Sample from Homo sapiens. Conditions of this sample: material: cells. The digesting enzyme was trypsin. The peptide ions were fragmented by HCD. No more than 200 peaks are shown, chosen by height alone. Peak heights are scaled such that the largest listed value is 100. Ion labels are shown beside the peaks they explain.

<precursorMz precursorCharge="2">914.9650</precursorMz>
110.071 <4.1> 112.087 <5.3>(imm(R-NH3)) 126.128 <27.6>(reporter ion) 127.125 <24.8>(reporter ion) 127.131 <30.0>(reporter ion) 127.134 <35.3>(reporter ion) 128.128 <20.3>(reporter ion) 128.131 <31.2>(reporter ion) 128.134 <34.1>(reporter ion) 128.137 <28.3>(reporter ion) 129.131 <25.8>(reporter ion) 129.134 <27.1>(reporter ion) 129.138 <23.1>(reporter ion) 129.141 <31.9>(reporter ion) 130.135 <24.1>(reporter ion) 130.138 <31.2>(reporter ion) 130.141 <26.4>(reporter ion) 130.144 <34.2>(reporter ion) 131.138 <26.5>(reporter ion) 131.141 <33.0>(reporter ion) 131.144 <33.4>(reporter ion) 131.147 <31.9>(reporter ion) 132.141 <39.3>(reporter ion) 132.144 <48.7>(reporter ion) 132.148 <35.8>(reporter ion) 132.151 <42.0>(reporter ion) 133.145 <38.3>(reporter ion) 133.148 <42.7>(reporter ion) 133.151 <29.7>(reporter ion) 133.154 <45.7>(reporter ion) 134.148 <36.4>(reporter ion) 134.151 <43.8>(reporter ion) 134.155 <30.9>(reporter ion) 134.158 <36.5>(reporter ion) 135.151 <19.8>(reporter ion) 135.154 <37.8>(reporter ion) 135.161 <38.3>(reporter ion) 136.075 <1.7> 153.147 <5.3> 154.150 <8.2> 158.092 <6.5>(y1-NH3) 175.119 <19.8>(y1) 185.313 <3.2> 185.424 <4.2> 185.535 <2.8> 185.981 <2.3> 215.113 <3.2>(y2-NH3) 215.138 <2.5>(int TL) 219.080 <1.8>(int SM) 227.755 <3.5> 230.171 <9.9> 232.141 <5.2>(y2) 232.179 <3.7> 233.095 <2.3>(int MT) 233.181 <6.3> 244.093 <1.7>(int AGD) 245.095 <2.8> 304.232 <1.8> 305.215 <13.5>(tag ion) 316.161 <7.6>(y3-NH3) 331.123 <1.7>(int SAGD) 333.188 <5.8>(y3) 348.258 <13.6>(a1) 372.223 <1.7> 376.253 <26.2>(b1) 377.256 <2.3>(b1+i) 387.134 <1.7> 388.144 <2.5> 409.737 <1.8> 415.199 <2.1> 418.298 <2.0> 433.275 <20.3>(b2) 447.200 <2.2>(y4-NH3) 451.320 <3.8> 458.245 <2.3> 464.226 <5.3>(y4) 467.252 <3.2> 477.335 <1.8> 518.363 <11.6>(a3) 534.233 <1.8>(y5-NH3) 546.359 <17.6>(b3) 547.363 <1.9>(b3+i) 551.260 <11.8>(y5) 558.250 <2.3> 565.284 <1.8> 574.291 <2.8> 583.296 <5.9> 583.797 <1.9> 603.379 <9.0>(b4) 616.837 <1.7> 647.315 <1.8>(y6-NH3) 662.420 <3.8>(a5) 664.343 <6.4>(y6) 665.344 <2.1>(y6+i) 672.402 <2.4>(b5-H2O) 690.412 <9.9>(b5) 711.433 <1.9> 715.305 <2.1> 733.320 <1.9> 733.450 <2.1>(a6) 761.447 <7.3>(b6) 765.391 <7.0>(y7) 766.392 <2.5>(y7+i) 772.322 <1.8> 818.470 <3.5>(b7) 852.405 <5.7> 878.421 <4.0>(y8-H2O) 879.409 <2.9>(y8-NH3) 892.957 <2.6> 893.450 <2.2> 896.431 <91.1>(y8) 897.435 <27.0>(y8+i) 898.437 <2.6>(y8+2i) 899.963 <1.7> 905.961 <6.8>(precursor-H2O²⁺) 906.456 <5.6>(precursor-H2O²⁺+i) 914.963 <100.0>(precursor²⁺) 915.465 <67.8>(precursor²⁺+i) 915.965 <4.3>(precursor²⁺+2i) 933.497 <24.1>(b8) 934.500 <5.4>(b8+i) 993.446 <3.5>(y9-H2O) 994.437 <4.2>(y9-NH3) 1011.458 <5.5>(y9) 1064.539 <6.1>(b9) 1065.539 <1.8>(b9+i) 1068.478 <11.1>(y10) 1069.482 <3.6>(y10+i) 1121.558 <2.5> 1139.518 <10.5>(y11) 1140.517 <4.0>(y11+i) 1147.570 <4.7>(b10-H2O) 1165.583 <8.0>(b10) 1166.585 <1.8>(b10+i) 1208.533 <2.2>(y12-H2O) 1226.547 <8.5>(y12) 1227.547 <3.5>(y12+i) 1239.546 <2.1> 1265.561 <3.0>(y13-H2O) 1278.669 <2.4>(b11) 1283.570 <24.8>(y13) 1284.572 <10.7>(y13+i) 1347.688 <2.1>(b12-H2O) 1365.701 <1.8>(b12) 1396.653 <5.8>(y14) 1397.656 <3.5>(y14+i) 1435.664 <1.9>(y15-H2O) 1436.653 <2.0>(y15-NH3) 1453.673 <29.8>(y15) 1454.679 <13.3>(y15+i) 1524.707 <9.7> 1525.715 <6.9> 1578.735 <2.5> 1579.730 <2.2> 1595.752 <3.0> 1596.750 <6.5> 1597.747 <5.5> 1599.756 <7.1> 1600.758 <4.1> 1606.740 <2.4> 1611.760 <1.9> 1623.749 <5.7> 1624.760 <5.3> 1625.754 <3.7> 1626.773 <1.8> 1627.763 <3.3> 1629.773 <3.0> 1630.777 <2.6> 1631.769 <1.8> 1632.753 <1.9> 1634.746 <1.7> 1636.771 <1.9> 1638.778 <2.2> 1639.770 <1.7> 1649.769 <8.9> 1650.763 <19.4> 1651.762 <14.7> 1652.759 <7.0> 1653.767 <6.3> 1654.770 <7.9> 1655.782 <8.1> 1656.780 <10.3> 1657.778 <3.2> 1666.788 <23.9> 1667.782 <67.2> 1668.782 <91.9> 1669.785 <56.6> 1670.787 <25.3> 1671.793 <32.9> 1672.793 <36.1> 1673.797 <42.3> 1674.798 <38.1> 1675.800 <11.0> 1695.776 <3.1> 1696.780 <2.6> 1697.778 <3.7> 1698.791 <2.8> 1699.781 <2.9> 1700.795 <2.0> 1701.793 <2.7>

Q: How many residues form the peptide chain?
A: Residue count: 16.

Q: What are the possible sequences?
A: (+304.21)-AGLGSAGDMTLSMTGR
Posterior probability: 99%

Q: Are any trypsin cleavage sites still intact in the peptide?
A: No, none.

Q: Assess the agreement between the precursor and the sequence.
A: That is an error of +0.6 ppm, since the calculated m/z is 914.9645.

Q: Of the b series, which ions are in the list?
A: b1, b2, b3, b4, b5, b6, b7, b8, b9, b10, b11 and b12.